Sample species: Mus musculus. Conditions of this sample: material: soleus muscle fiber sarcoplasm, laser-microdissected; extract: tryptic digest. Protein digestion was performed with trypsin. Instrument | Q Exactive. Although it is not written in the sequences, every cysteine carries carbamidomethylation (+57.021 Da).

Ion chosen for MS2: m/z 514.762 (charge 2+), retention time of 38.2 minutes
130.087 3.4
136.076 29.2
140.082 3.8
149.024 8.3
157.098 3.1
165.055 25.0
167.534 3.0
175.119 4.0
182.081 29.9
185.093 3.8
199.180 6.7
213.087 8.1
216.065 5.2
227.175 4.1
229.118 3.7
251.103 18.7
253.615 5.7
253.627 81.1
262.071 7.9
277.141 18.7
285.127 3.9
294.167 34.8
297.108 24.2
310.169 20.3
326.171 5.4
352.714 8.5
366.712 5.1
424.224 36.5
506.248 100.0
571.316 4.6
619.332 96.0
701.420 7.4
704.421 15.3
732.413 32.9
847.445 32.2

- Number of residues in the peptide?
  Length: 8 residues.

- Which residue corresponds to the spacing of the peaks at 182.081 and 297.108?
  Here the gap is 115.027, a match for aspartate (D) with its residue mass of 115.027.

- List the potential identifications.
  HRPDLIDY
Posterior probability: 98%

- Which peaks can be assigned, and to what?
  182.081 = y1, 297.108 = y2, 294.167 = b2, 506.248 = b4, 253.627 = b4 2+, 619.332 = b5, 310.169 = b5 2+, 732.413 = b6, 366.712 = b6 2+, 847.445 = b7, 424.224 = b7 2+, 277.141 = b2-NH3, 704.421 = a6, 185.093 = int. PD-CO, 199.180 = int. LI-CO, 213.087 = int. PD, 227.175 = int. LI, 229.118 = int. DL, 326.171 = int. PDL, 136.076 = immonium Y

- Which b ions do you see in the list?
  b2, b4, b5, b6 and b7.

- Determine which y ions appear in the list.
  y1 and y2.

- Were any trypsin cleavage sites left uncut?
  No missed cleavages.